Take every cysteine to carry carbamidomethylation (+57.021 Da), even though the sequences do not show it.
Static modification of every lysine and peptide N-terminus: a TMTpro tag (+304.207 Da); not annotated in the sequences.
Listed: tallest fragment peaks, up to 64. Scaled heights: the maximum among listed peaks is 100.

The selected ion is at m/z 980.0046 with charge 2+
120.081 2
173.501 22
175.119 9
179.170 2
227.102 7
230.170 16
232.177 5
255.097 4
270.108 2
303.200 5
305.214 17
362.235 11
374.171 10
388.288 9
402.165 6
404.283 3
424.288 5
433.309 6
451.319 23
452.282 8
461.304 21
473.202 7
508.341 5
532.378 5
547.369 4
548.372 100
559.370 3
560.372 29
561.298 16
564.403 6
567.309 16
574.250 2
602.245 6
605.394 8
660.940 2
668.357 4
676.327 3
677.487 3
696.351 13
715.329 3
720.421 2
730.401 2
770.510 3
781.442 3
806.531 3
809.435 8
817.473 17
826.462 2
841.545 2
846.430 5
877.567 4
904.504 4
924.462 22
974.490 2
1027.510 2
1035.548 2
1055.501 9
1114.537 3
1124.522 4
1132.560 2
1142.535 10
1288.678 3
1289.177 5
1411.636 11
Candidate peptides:
1) FDELDMSPGDPK: very high
Formula: C74[13C]14H137N15[15N]4O28S
Precursor error: -0.3 ppm
Bond coverage: 10 of 11
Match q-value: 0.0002
Source protein: Potential RabGAP (Tbc1d10a, Q566D9)
Residues: 138-149
Taxon: Rattus norvegicus
Order taken from the database: G9-D10
Fragment annotation: {"548.372": "y2", "451.319": "y1", "924.462": "b5", "817.473": "y5", "305.214": "whole tag", "567.309": "b2", "696.351": "b3", "1411.636": "b10", "1142.535": "b7", "1055.501": "b6", "809.435": "b4", "452.282": "b1", "433.309": "y1-H2O", "424.288": "a1", "1124.522": "b7-H2O", "904.504": "y6", "668.357": "a3", "781.442": "a4", "1114.537": "a7", "1035.548": "y7", "270.108": "internal PGD", "720.421": "y4", "120.081": "F immonium", "1132.560": "y8-H2O", "1027.510": "a6"}

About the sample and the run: The sample comes from Rattus norvegicus. Experimental condition: material: whole brain. The proteins had been digested by trypsin. Mass spectrometer: Orbitrap Fusion. Fragmentation method: HCD.